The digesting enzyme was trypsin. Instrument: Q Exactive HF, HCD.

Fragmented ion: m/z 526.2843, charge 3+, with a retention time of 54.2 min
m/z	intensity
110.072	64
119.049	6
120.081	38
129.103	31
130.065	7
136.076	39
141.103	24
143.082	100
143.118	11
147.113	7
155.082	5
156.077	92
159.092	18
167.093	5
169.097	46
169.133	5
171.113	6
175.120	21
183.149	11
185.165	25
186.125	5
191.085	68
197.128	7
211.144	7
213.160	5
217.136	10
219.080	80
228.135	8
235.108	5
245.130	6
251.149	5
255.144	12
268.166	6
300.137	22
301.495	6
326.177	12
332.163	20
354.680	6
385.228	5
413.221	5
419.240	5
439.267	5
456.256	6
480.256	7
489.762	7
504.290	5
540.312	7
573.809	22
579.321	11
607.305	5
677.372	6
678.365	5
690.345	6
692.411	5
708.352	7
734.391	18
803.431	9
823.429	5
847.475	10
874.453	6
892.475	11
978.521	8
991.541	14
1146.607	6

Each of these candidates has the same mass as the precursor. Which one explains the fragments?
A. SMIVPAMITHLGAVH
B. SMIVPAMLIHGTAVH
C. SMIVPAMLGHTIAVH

C; SMIVPAMLGHTIAVH. Matched ions (b and y): 11 for A, 11 for B and 14 for C.

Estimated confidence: 0.99
Ion assignments:
| m/z | ion |
|---|---|
| 156.077 | y1 |
| 255.144 | y2 |
| 326.177 | y3 |
| 439.267 | y4 |
| 540.312 | y5 |
| 677.372 | y6 |
| 734.391 | y7 |
| 847.475 | y8 |
| 978.521 | y9 |
| 489.762 | y9++ |
| 1146.607 | y11 |
| 573.809 | y11++ |
| 219.080 | b2 |
| 332.163 | b3 |
| 413.221 | b4-H2O |
| 191.085 | a2 |
| 141.103 | internal PA-CO |
| 143.118 | internal LG-CO |
| 169.097 | internal PA |
| 169.133 | internal VP-CO |
| 171.113 | internal LG |
| 185.165 | internal IV-CO |
| 197.128 | internal VP |
| 213.160 | internal IV |
| 217.136 | internal MI-CO |
| 245.130 | internal MI |
| 268.166 | internal VPA |
| 300.137 | internal PAM |
| 607.305 | internal PAMLGH |
| 110.072 | immonium H |